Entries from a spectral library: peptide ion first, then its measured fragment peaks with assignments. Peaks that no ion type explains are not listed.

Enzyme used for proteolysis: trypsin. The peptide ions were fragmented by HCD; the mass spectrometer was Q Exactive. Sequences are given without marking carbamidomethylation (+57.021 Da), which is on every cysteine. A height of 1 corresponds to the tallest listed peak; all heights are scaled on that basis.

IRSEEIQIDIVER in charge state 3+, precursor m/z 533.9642
```
615.3120/1.00 [b5]
631.3435/0.90 [y5]
744.4279/0.71 [y6]
856.4559/0.62 [b7]
728.3967/0.50 [b6]
516.3162/0.44 [y4]
403.2314/0.28 [y3]
872.4864/0.18 [y7]
175.1197/0.17 [y1]
201.1242/0.15 [ID-CO internal]
855.4671/0.15 [y7-NH3]
427.7414/0.12 [y7-H2O^2]
229.1191/0.09 [ID internal]
364.7017/0.08 [b6^2]
304.1628/0.08 [y2]
242.1509/0.08 [IQ internal]
1084.5634/0.08 [b9]
700.4016/0.08 [a6]
486.2708/0.07 [b4]
308.1596/0.07 [b5^2]
```
Confidence: 0.99

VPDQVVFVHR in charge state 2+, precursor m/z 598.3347
```
548.8008/1.00 [y9^2]
657.3857/0.54 [y5]
558.3172/0.40 [y4]
999.5405/0.39 [y8]
756.4547/0.30 [y6]
341.1468/0.29 [PDQ internal]
440.2156/0.25 [b4]
175.1197/0.21 [y1]
884.5129/0.20 [y7]
213.0877/0.19 [PD internal]
169.1342/0.18 [a2]
539.2854/0.16 [b5]
312.1787/0.13 [y2]
197.1293/0.12 [b2]
500.2747/0.11 [y8^2]
411.2483/0.10 [y3]
511.2901/0.09 [a5]
120.0815/0.09 [imm(F)]
1096.6005/0.08 [y9]
312.1566/0.07 [b3]
867.4888/0.06 [y7-NH3]
434.2488/0.06 [y7-NH3^2]
110.0722/0.06 [imm(H)]
412.2212/0.06 [a4]
244.0935/0.06 [DQ internal]
84.0453/0.06 [imm(Q-NH3)]
101.0717/0.06 [imm(Q)]
442.7607/0.05 [y7^2]
```
Confidence: 0.99

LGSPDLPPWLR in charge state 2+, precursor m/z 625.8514
```
668.3909/1.00 [y5]
497.2818/0.31 [y8^2]
781.4742/0.24 [y6]
213.0879/0.23 [PD internal]
993.5563/0.18 [y8]
326.1726/0.17 [PDL internal]
171.1136/0.14 [b2]
282.1097/0.13 [SPD-H2O internal]
571.3373/0.13 [y4]
896.5034/0.11 [y7]
300.1201/0.10 [SPD internal]
258.1458/0.08 [b3]
175.1199/0.08 [y1]
159.0925/0.07 [imm(W)]
334.6989/0.07 [y5^2]
531.7922/0.07 [y9-H2O^2]
565.3007/0.05 [b6-H2O]
616.8461/0.04 [p-H2O^2]
143.1186/0.04 [a2]
470.2271/0.04 [b5]
452.2152/0.04 [b5-H2O]
185.0928/0.04 [SP internal]
```
Confidence: 0.99